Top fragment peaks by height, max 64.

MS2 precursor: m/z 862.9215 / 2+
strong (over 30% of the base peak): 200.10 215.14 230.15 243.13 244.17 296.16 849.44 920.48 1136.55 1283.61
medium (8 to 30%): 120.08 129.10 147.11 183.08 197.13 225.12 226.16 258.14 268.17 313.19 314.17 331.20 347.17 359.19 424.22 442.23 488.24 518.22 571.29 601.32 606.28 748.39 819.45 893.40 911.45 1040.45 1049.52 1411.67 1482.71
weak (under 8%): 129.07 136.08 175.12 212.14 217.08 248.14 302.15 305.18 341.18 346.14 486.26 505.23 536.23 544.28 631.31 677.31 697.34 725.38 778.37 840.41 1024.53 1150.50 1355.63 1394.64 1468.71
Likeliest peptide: EIAQFSEATFLEDPK
Estimated probability: 99%
PTMs: none; Molecular formula: C78H117N17O27; Theoretical neutral mass: 1723.8305 Da; Precursor mass error: -1.2 ppm; Matched intensity: 75%; Bonds covered: 13 of 14; Precursor neutral mass: 1723.828 Da; Order not fixed by the main ion series: E1-I2
Matched peaks: 120.08 (immonium F) | 129.10 (y1-H2O) | 147.11 (y1) | 200.10 (internal-AQ) | 215.14 (a2) | 217.08 (internal-SE) | 225.12 (b2-H2O) | 226.16 (y2-H2O) | 243.13 (b2) | 244.17 (y2) | 296.16 (b3-H2O) | 313.19 (internal-IAQ) | 314.17 (b3) | 341.18 (y3-H2O) | 347.17 (internal-AQF) | 359.19 (y3) | 424.22 (b4-H2O) | 442.23 (b4) | 488.24 (y4) | 505.23 (internal-FLED) | 571.29 (b5-H2O) | 601.32 (y5) | 697.34 (y12-H2O^2) | 748.39 (y6) | 849.44 (y7) | 920.48 (y8) | 1049.52 (y9) | 1136.55 (y10) | 1283.61 (y11) | 1394.64 (y12-NH3) | 1411.67 (y12) | 1482.71 (y13)

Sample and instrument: Sample species: Verticillium dahliae JR2. Sample conditions: strain: JR2; material: mycelium; medium: simulated xylem medium; time: 2 days; extract: GFP pull-down eluate. Digestion of the proteins employed trypsin. The spectra were recorded on Q Exactive HF. The peak lists were processed by MaxQuant, which moves fragments of known charge to their 1+ m/z.